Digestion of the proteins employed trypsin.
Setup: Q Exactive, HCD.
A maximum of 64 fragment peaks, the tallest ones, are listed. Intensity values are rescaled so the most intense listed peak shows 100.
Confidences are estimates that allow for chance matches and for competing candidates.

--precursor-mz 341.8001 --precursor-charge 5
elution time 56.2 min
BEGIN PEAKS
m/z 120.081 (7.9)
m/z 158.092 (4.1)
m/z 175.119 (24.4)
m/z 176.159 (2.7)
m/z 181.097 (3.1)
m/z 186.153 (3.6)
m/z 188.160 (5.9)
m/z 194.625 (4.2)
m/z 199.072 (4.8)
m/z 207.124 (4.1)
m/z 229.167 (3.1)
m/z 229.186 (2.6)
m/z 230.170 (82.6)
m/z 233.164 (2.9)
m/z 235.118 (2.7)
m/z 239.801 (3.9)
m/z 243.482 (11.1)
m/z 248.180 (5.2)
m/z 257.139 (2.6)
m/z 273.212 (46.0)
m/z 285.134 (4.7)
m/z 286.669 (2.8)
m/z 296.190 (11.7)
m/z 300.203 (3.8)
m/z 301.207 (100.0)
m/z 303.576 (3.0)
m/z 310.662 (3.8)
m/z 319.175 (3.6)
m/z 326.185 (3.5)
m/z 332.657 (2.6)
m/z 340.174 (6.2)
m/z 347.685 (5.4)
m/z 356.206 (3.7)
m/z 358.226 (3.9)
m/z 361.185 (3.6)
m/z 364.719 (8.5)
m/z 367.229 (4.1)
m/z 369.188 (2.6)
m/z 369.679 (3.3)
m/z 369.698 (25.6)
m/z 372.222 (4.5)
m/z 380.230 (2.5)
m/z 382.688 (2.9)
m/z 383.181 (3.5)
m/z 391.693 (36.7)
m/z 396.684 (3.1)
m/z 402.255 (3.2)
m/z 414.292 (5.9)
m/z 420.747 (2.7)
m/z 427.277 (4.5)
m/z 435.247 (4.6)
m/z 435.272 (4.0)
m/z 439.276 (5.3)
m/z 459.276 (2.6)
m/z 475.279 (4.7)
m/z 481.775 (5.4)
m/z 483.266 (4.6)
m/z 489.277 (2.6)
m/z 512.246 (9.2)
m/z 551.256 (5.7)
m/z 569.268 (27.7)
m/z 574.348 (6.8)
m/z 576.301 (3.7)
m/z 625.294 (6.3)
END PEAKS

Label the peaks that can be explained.
120.08 is F immonium; 158.09 is y1-NH3+; 175.12 is y1+; 207.12 is int PH-CO; 230.17 is cleaved tag; 235.12 is int PH; 243.48 is y5+++; 257.14 is int HF-CO; 273.21 is a1+; 285.13 is int HF; 296.19 is y4++; 301.21 is b1+; 356.21 is y5-NH3++; 364.72 is y5++; 372.22 is b5++; 402.26 is b2+; 420.75 is b6++; 427.28 is y3-NH3+; 435.25 is y10+++; 459.28 is b3+; 481.78 is y7++; 489.28 is b7++; 574.35 is y4-NH3+

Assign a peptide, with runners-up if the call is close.
(tmt)-ATGQRPHHFLRR (99%)